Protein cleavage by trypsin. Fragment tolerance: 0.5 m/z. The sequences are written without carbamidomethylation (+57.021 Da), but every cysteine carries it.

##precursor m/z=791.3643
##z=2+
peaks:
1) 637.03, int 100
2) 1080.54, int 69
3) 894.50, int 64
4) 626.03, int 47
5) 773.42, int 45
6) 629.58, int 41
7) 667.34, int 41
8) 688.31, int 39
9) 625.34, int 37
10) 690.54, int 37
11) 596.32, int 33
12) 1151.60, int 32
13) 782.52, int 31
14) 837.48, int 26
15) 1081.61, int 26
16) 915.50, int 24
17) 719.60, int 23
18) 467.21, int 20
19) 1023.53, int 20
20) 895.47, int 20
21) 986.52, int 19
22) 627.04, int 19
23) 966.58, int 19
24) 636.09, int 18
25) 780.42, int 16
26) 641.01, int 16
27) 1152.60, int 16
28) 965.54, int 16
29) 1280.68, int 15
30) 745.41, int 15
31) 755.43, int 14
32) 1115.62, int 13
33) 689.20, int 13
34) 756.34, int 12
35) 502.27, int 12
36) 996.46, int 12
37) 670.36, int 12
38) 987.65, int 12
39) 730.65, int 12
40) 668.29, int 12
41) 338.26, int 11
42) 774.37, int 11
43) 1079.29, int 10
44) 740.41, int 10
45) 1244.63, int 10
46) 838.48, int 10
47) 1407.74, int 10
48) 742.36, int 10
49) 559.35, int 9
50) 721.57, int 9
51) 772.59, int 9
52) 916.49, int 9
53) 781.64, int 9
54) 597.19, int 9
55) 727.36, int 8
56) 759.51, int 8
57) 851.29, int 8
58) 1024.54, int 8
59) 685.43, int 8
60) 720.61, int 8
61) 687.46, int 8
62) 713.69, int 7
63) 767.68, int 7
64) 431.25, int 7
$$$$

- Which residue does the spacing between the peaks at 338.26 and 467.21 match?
  The difference is 128.95, which corresponds to glutamate (E), residue mass 129.04.

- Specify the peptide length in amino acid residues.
  Length: 15 residues.

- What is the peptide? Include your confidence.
  AMVEAGEGGLAEEYR
Reliability: 99%

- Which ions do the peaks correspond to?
  338.26 -> y(2); 431.25 -> b(4); 467.21 -> y(3); 502.27 -> b(5); 559.35 -> b(6); 596.32 -> y(4); 597.19 -> y(4)+i; 641.01 -> y(12)^2; 667.34 -> y(5); 668.29 -> y(5)+i; 670.36 -> b(7)-H2O; 688.31 -> b(7); 689.20 -> b(7)+i; 690.54 -> y(13)^2; 727.36 -> b(8)-H2O; 745.41 -> b(8); 780.42 -> y(6); 782.52 -> p-H2O^2; 837.48 -> y(7); 838.48 -> y(7)+i; 894.50 -> y(8); 895.47 -> y(8)+i; 915.50 -> b(10); 916.49 -> b(10)+i; 986.52 -> b(11); 987.65 -> b(11)+i; 1023.53 -> y(9); 1024.54 -> y(9)+i; 1080.54 -> y(10); 1081.61 -> y(10)+i; 1115.62 -> b(12); 1151.60 -> y(11); 1152.60 -> y(11)+i; 1244.63 -> b(13); 1280.68 -> y(12); 1407.74 -> b(14)

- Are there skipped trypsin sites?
  No site was missed.